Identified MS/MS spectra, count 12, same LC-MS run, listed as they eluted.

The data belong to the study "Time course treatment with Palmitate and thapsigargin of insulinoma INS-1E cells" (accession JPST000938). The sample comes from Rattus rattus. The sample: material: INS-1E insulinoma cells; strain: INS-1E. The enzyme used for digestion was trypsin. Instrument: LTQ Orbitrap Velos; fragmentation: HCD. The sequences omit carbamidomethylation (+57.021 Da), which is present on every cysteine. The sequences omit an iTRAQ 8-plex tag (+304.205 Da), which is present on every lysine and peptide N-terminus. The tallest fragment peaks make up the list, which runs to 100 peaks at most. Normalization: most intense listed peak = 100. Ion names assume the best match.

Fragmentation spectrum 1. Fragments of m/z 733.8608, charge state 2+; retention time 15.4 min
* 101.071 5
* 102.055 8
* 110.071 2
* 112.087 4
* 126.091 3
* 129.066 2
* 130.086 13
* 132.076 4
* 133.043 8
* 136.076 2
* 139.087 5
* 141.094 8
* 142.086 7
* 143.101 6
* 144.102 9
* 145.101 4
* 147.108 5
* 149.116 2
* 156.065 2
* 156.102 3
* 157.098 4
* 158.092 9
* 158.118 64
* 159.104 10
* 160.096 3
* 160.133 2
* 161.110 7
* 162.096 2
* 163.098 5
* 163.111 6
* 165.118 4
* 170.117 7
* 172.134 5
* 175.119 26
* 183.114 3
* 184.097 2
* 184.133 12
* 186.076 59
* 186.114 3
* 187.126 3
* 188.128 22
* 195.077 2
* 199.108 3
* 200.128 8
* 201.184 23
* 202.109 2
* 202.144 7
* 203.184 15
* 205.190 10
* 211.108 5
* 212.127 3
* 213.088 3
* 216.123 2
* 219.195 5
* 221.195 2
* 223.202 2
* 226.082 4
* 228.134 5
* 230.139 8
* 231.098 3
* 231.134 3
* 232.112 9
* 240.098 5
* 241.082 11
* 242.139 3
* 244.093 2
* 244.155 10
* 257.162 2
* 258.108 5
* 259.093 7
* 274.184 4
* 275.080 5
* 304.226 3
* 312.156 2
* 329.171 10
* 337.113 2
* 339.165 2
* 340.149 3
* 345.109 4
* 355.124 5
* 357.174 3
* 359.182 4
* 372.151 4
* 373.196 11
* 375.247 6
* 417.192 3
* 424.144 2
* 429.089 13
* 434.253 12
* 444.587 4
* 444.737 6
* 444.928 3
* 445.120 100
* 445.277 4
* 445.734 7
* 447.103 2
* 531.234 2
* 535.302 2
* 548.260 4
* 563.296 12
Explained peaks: y1 175.12; y2 274.18; y4 548.26; b1 434.25; b2 563.30; y1-NH3 158.09; y2-NH3 257.16; y3-NH3 417.19; y4-NH3 531.23; a2 535.30; immonium Q 101.07; immonium E 102.06; immonium R-NH3 112.09; immonium C(cam) 133.04
Best hit: EEVQENCVR, probable, 90%
Error: -4.6 ppm

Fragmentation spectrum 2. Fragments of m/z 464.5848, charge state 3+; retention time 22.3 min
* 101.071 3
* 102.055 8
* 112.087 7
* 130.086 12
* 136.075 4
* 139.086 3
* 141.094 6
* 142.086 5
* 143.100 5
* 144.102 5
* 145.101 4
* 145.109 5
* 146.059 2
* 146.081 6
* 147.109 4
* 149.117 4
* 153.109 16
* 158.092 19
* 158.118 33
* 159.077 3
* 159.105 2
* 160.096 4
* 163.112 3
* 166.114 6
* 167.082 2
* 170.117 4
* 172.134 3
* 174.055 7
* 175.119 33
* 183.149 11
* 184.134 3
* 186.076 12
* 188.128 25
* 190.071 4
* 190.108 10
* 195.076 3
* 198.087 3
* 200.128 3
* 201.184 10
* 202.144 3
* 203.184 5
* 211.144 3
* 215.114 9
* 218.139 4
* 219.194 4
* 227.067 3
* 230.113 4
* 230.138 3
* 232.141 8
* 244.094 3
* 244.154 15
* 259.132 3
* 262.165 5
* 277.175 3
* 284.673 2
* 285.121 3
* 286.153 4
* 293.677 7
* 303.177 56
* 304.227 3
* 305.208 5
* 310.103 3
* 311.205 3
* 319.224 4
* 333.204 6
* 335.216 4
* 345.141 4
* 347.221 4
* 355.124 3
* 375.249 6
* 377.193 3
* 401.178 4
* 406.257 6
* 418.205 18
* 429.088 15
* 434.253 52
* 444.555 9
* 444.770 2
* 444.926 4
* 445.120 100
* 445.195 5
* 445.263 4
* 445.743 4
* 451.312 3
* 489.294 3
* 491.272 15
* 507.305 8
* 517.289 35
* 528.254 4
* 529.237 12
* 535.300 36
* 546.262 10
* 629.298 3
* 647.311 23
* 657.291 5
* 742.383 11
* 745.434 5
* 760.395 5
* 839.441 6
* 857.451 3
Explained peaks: y1 175.12; y2 232.14; y3 303.18; y4 418.21; y5 546.26; y6 647.31; y7 760.40; y8 857.45; b1 434.25; b2 535.30; b4 745.43; y1-NH3 158.09; y2-NH3 215.11; y3-NH3 286.15; y4-NH3 401.18; y5-H2O 528.25; y5-NH3 529.24; y6-H2O 629.30; y7-H2O 742.38; y8-H2O 839.44; b2-H2O 517.29; a1 406.26; a2 507.31; internal PL-CO 183.15; internal PL 211.14; internal TQ 230.11; internal QD 244.09; internal TQD 345.14; immonium Q 101.07; immonium E 102.06; immonium R-NH3 112.09; tag ion 305.21
Best hit: ETPLTQDAGR, confident, 99%
Error: -2.4 ppm

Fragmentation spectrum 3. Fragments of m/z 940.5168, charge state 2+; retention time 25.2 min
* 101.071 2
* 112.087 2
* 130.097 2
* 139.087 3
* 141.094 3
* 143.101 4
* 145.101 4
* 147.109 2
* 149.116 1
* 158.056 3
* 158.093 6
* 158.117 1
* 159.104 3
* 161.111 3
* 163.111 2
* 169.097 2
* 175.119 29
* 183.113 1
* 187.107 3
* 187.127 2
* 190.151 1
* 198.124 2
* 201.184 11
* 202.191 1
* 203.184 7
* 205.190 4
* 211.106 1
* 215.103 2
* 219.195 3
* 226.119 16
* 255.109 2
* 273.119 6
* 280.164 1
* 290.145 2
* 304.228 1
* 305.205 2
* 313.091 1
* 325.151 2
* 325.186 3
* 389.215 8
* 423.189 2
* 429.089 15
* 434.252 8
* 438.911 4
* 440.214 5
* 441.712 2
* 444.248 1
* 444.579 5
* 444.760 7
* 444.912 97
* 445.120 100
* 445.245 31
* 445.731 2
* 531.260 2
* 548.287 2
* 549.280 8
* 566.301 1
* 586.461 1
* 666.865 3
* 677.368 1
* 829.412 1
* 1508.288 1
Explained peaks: y1 175.12; y2 290.15; y3 389.22; b1 434.25; b2 549.28; y1-NH3 158.09; y2-NH3 273.12; y8-NH3²⁺ 441.71; immonium Q 101.07; immonium R-NH3 112.09
Best hit: EDKAPQVDVDR, confident, 99%
Error: -3.7 ppm

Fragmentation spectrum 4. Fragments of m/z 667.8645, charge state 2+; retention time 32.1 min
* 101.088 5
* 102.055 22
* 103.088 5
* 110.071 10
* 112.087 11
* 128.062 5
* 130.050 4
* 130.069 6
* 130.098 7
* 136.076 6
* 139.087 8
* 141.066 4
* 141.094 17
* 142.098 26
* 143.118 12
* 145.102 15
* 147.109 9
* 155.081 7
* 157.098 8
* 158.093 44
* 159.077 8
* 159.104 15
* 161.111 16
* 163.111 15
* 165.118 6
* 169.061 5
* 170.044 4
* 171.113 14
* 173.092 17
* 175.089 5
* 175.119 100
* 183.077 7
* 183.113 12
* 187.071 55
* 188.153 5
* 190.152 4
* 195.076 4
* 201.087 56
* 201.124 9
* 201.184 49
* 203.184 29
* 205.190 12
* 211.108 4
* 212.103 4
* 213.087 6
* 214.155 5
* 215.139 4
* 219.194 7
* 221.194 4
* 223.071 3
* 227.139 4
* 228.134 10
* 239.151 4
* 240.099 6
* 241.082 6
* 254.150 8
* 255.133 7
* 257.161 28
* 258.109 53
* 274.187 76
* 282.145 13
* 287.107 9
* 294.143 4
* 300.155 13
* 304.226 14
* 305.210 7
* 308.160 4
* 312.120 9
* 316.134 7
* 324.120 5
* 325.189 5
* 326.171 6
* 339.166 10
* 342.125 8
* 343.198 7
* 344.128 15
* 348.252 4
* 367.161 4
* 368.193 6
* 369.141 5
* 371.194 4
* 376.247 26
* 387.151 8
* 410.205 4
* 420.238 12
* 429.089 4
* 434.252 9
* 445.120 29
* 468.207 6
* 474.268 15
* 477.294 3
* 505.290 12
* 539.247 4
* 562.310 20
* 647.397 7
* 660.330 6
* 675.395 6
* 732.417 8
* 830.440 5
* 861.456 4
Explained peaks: y1 175.12; y2 274.19; y4 474.27; y6 660.33; y8 830.44; b1 376.25; b2 505.29; b3 562.31; b4 675.40; b5 732.42; b6 861.46; y1-NH3 158.09; y2-NH3 257.16; a1 348.25; a2 477.29; a4 647.40; internal GLG 228.13; internal GEA-H2O 240.10; internal GEA 258.11; internal EGL-H2O 282.15; internal EGL 300.16; internal LGEA 371.19; internal GEAE 387.15; immonium E 102.06; immonium R-NH3 112.09; tag ion 305.21
Best hit: AEGLGEAEVR, confident, 99%
Error: -0.0 ppm

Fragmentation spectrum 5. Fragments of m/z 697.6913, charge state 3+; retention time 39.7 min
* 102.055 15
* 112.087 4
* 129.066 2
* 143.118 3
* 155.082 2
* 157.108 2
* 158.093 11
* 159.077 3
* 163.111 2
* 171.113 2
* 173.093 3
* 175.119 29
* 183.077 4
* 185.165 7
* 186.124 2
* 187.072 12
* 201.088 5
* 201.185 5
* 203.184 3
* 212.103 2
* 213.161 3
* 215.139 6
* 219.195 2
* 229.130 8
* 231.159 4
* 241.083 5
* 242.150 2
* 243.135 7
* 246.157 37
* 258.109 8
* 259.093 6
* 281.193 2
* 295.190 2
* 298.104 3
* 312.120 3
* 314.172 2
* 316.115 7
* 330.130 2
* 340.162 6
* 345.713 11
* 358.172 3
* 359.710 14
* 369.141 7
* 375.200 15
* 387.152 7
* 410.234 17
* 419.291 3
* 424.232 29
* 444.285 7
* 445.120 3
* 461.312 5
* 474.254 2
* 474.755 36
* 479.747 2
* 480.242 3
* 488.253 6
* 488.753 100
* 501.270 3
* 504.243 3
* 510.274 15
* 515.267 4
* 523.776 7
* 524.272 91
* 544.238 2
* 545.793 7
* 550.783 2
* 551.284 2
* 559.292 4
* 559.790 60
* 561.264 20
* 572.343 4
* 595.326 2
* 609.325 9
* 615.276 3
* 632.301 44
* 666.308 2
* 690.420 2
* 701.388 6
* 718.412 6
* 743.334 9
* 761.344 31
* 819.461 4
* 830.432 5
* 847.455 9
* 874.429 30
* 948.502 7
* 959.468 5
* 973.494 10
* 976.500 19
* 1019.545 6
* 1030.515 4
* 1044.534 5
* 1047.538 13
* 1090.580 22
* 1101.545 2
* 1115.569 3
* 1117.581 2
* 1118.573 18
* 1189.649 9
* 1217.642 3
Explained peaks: y1 175.12; y2 246.16; y3 375.20; y4 504.24; y5 561.26; y6 632.30; y7 761.34; y8 874.43; y9 973.49; y10 1044.53; y11 1115.57; b1 461.31; b1²⁺ 231.16; b2²⁺ 295.19; b3 718.41; b3²⁺ 359.71; b4 847.46; b4²⁺ 424.23; b5 976.50; b5²⁺ 488.75; b6 1047.54; b6²⁺ 524.27; b7 1118.57; b7²⁺ 559.79; b8 1217.64; b8²⁺ 609.33; y1-H2O 157.11; y1-NH3 158.09; y2-NH3 229.13; y3-NH3 358.17; y5-NH3 544.24; y6-NH3 615.28; y7-H2O 743.33; b2-NH3 572.34; b3-NH3 701.39; b4-NH3 830.43; b5-NH3 959.47; b5-H2O²⁺ 479.75; b5-NH3²⁺ 480.24; b6-NH3 1030.52; b6-H2O²⁺ 515.27; b7-NH3 1101.55; b7-H2O²⁺ 550.78; b7-NH3²⁺ 551.28; a3 690.42; a4 819.46; a5 948.50; a6 1019.55; a7 1090.58; a8 1189.65; internal AG 129.07; internal AV-CO 143.12; internal GE-CO 159.08; internal AV 171.11; internal EA-CO 173.09; internal EA-H2O 183.08; internal VL-CO 185.17; internal GE 187.07; internal EA 201.09; internal VL 213.16; internal LE-CO 215.14; internal EE-H2O 241.08; internal AAV 242.15; internal LE 243.14; internal QE 258.11; internal EE 259.09; internal GEE-H2O 298.10; internal EEA-H2O 312.12; internal LEA 314.17; internal GEE 316.12; internal EEA 330.13; internal QEE-H2O 369.14; internal QEE 387.15; immonium E 102.06; immonium R-NH3 112.09
Best hit: RQEEEAAVLEAGEEAR, confident, 99%
Error: -1.2 ppm

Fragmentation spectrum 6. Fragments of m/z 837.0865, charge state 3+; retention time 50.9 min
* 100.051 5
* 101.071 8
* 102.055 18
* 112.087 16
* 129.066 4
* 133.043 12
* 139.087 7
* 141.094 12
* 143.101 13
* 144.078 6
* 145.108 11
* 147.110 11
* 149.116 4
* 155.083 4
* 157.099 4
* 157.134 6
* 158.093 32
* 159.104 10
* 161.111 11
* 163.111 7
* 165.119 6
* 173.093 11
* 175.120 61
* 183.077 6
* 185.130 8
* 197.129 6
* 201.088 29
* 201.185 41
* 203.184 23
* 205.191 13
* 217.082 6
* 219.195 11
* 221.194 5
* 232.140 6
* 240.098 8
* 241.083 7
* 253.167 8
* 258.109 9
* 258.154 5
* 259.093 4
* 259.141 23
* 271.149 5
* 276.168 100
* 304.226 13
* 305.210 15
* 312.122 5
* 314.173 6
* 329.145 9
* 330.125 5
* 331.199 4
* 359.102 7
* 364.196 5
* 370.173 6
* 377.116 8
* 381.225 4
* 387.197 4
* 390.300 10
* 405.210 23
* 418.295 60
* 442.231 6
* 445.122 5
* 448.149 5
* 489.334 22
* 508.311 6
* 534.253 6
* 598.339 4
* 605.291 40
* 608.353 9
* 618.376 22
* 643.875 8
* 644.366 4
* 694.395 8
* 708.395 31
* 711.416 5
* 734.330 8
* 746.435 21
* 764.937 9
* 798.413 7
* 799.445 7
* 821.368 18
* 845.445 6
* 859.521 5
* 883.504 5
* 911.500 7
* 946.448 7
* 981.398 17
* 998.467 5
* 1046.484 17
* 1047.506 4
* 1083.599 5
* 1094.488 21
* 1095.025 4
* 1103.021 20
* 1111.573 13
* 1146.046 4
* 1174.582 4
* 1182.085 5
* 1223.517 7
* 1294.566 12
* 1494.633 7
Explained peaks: y1 175.12; y2 276.17; y3 405.21; y4 534.25; y5 605.29; y6 734.33; y7 821.37; y8 981.40; y9 1094.49; y10 1223.52; y11 1294.57; y13 1494.63; y16²⁺ 946.45; y18²⁺ 1046.48; b1 418.30; b2 489.33; b3 618.38; b4 746.44; b5 859.52; b6²⁺ 508.31; b8²⁺ 608.35; b9²⁺ 643.88; b10²⁺ 708.40; b11²⁺ 764.94; y1-NH3 158.09; y2-H2O 258.15; y2-NH3 259.14; y3-H2O 387.20; a1 390.30; internal AE-CO 173.09; internal AE-H2O 183.08; internal AE 201.09; internal SE 217.08; internal EQ-H2O 240.10; internal EE-H2O 241.08; internal EQ 258.11; internal EE 259.09; internal EAE-H2O 312.12; internal AEL 314.17; internal AEQ 329.15; internal EAE 330.13; internal CSE-H2O 359.10; internal CSE 377.12; internal AEQL 442.23; internal CSEA 448.15; immonium Q 101.07; immonium E 102.06; immonium R-NH3 112.09; immonium C(cam) 133.04; tag ion 305.21; b9²⁺ 13C 644.37
Best hit: LAEQLRAEAELCSEAEETR, confident, 99%
Error: -2.2 ppm

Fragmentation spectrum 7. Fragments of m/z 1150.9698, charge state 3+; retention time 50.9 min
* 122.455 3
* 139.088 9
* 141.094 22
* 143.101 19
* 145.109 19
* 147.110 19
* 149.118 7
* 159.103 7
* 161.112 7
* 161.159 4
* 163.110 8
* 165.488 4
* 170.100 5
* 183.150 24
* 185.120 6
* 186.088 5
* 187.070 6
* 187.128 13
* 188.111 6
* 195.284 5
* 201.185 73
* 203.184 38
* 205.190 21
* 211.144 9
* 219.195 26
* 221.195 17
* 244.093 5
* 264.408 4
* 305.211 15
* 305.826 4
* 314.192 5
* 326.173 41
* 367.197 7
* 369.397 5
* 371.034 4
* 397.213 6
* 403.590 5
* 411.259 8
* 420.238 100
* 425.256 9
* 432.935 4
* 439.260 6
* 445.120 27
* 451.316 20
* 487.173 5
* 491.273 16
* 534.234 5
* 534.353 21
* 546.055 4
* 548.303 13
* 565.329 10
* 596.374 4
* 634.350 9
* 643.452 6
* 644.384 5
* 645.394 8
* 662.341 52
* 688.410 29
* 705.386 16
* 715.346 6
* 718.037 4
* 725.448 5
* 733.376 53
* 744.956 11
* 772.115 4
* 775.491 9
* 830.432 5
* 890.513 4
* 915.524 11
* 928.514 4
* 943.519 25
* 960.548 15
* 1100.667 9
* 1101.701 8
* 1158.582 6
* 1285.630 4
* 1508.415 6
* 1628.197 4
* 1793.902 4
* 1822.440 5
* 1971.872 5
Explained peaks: y1 451.32; b1 420.24; b2 491.27; b3 548.30; b4 662.34; b5 733.38; b6 830.43; b7 943.52; b8²⁺ 688.41; b9²⁺ 744.96; y2-CH4SO 534.35; y4-CH4SO 775.49; y5-CH4SO 890.51; y7-CH4SO 1100.67; a4 634.35; a5 705.39; a7 915.52; internal GEG 244.09; internal PID 326.17; internal PIDI 439.26; internal PLK 643.45; tag ion 305.21
Best hit: DAGNAPLKILAQDGEGQPIDIQM(ox)K, probable, 90%
Error: -2.3 ppm

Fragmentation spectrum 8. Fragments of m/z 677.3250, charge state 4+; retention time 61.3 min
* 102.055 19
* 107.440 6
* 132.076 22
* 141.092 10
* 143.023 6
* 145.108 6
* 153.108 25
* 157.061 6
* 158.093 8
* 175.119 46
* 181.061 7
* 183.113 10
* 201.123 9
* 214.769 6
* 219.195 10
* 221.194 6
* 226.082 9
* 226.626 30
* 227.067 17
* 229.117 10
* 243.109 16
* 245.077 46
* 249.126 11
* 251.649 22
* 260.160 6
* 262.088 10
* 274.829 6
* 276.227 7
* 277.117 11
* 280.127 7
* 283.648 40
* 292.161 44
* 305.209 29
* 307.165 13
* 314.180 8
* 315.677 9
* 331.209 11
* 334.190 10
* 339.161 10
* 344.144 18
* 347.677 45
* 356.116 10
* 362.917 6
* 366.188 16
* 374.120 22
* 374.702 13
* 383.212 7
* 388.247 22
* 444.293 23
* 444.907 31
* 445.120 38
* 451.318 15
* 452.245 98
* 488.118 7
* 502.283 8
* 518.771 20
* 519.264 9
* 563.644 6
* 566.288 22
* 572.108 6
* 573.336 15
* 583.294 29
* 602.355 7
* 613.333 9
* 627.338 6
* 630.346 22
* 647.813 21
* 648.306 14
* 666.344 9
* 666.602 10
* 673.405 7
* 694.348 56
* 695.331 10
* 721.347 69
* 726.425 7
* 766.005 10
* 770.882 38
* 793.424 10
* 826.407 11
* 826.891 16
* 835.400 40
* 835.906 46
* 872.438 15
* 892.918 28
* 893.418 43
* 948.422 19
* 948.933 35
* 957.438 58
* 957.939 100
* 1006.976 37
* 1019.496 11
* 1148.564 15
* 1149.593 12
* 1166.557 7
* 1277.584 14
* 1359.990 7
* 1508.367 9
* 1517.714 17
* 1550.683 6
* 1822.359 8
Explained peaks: y1 175.12; y3 331.21; y4 444.29; y5 573.34; y8²⁺ 518.77; y9²⁺ 583.29; y10²⁺ 647.81; y11²⁺ 721.35; y12²⁺ 770.88; y13²⁺ 835.40; y14²⁺ 892.92; y15²⁺ 957.44; y16²⁺ 1006.98; b1 452.25; b2 566.29; b3 694.35; b4 793.42; y1-NH3 158.09; y3-NH3 314.18; y7-NH3 872.44; y10-NH3 1277.58; y13-H2O²⁺ 826.41; y13-NH3²⁺ 826.89; y15-H2O²⁺ 948.42; y15-NH3²⁺ 948.93; b3-CH4SO 630.35; internal VE-CO 201.12; internal ED-H2O 227.07; internal VE 229.12; internal NQ 243.11; internal ED 245.08; internal FE-CO 249.13; internal FE 277.12; internal VED 344.14; internal EDE 374.12; immonium E 102.06; tag ion 305.21; y8²⁺ 13C 519.26; y10²⁺ 13C 648.31; y13²⁺ 13C 835.91; y14²⁺ 13C 893.42; y15²⁺ 13C 957.94
Best hit: M(ox)NQVEDEVFEEFCREIGVR, confident, 99%
Error: -0.9 ppm

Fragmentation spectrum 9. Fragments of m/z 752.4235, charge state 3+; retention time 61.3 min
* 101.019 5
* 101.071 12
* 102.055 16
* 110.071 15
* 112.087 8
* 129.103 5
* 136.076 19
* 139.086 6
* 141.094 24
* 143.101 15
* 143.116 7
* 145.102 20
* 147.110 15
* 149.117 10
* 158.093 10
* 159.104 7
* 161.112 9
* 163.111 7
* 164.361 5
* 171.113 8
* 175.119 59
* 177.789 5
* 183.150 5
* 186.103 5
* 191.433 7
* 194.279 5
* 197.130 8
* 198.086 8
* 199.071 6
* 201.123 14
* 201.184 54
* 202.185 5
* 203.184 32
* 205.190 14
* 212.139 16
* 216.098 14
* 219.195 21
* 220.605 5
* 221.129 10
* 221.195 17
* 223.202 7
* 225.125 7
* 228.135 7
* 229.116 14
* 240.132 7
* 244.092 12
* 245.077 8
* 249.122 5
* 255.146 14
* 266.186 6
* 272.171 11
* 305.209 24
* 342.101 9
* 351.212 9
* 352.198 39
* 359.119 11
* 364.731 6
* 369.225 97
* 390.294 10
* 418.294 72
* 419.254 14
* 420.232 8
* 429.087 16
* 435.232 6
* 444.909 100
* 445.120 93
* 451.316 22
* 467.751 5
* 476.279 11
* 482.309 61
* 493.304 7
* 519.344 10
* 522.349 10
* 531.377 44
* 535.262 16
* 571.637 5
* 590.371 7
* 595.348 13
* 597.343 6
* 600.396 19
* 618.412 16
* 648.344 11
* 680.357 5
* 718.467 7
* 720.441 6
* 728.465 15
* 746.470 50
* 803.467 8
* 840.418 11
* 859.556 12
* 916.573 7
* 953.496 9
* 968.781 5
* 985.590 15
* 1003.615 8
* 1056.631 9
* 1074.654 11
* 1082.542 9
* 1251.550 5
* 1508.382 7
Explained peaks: y1 175.12; y2 272.17; y3 369.23; y4 482.31; y5 597.34; y7 840.42; y8 953.50; y9 1082.54; b1 418.29; b2 531.38; b3 618.41; b4 746.47; b5 859.56; b6 916.57; b7 1003.62; b8 1074.65; y1-NH3 158.09; y2-NH3 255.15; y3-H2O 351.21; y3-NH3 352.20; b3-H2O 600.40; b4-H2O 728.47; b7-H2O 985.59; b8-H2O 1056.63; a1 390.29; a4 718.47; internal GSA-H2O 198.09; internal GSA 216.10; internal NED 359.12; immonium Q 101.07; immonium E 102.06; immonium R-NH3 112.09; tag ion 305.21
Best hit: ILSQLGSAVELNEDIPPR, confident, 99%
Error: +0.5 ppm

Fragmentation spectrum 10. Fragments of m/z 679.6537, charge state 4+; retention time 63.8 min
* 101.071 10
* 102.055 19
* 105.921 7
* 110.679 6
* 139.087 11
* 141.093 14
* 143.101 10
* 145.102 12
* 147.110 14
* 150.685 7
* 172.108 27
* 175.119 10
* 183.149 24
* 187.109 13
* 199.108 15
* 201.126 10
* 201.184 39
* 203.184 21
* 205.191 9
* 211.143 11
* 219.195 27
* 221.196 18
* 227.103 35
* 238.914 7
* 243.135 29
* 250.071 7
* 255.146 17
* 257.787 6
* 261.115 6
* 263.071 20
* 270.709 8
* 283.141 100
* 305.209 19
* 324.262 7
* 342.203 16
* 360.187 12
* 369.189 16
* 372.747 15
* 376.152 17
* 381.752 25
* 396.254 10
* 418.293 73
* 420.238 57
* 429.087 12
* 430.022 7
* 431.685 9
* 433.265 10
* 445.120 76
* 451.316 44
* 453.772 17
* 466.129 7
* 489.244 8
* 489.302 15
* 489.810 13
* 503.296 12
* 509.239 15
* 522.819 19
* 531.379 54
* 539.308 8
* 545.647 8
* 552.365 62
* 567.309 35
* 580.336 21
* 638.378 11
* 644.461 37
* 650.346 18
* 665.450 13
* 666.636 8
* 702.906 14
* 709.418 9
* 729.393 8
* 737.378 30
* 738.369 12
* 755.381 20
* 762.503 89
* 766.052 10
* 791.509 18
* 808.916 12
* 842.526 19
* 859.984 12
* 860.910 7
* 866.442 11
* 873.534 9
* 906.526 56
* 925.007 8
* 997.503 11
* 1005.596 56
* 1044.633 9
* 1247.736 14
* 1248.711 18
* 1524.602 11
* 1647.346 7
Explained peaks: y1 451.32; y2 552.37; y3 665.45; y4 762.50; y4²⁺ 381.75; y7 1044.63; y7²⁺ 522.82; b1 418.29; b2 531.38; b3 644.46; b4 791.51; b5 906.53; b6 1005.60; b8 1247.74; y4-H2O²⁺ 372.75; y5-NH3 873.53; b5-CH4SO 842.53; internal PGQ 283.14; internal VIE 342.20; internal IM(ox)D 376.15; internal LIM(ox)D 489.24; internal PEPGQ 509.24; immonium Q 101.07; immonium E 102.06; tag ion 305.21
Best hit: ILIM(ox)DVIEVVPEPGQPLTK, probable, 90%
Error: +3.8 ppm

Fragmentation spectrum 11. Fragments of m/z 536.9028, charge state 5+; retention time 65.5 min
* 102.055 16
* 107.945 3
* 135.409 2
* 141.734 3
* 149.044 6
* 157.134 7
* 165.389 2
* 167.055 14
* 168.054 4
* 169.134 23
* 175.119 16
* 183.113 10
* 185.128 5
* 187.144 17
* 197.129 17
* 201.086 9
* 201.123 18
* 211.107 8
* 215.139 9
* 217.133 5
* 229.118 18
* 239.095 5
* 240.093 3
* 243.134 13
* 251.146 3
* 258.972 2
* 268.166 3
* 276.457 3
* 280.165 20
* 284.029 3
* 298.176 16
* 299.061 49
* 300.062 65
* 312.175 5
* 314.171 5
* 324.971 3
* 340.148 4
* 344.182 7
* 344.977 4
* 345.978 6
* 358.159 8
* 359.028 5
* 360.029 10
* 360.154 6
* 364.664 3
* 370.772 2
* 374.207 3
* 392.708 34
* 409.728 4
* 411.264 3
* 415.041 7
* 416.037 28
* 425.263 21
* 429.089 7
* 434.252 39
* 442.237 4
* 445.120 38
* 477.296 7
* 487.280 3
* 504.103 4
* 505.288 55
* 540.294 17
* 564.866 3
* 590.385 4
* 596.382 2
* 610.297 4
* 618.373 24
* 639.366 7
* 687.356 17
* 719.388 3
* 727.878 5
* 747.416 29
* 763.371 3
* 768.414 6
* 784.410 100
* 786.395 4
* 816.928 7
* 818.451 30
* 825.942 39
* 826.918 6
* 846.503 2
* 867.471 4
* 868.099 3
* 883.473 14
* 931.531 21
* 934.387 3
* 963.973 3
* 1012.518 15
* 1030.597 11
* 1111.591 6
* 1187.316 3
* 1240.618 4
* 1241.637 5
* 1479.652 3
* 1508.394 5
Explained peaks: y1 175.12; y2 312.18; y3 425.26; y4 540.29; y5 687.36; y5²⁺ 344.18; y6 784.41; y6²⁺ 392.71; y7 883.47; y7²⁺ 442.24; y8 1012.52; y9 1111.59; y10 1240.62; y12²⁺ 727.88; y14²⁺ 825.94; b1 434.25; b2 505.29; b3 618.37; b4 747.42; b5 818.45; b6 931.53; b7 1030.60; y13-H2O²⁺ 768.41; y14-H2O²⁺ 816.93; b2-H2O 487.28; a2 477.30; a3 590.39; internal AL-CO 157.13; internal VP-CO 169.13; internal VT-H2O 183.11; internal AL 185.13; internal TI-CO 187.14; internal VP 197.13; internal EA 201.09; internal VT 201.12; internal EV-H2O 211.11; internal TI 215.14; internal EV 229.12; internal LE 243.13; internal LH 251.15; internal PVT-H2O 280.17; internal PVT 298.18; internal ALE 314.17; internal EVE-H2O 340.15; internal EVE 358.16; internal PFD 360.15; internal PVTI 411.26; internal PFDLH 610.30; internal PVTIEV 639.37; immonium E 102.06; y10 13C 1241.64
Best hit: EALEALVPVTIEVEVPFDLHR, confident, 99%
Error: -0.5 ppm

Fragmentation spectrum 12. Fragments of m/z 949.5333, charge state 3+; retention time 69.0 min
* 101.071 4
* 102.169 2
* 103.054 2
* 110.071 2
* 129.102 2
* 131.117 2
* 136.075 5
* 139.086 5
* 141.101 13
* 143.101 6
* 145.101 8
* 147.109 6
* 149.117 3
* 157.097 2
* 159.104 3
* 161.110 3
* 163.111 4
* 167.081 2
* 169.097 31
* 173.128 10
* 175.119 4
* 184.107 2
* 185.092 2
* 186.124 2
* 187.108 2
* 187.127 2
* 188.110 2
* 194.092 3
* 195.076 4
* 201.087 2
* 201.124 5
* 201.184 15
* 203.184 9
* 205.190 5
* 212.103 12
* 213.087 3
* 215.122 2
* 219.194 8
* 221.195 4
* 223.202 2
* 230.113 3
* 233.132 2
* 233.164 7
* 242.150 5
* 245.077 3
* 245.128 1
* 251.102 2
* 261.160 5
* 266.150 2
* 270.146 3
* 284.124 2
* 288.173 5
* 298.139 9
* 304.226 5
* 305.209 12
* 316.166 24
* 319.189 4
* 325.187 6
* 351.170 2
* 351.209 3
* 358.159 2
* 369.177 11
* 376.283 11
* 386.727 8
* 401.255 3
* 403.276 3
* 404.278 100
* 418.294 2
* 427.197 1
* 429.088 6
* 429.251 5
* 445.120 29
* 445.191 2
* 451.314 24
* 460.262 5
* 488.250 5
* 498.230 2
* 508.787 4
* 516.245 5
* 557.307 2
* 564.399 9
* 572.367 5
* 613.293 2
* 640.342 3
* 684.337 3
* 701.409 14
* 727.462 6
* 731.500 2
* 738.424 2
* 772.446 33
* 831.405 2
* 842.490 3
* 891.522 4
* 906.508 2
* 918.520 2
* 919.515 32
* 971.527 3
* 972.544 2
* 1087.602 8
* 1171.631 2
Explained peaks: y1 451.31; y2 564.40; y3 727.46; y4 842.49; y5 971.53; b1 404.28; b3 572.37; b4 701.41; b5 772.45; b6 919.52; b8 1087.60; a1 376.28; a6 891.52; internal PAE 298.14; internal AFP 316.17; internal LED 358.16; internal PAEA 369.18; internal PAFL 429.25; internal SLED 445.19; internal PAEAF 516.25; internal PAFLQ 557.31; internal PAEAFP 613.29; immonium Q 101.07; immonium Y 136.08; tag ion 305.21; y5 13C 972.54
Best hit: VPAEAFPAFLQTVSLEDYLK, confident, 99%
Error: +1.9 ppm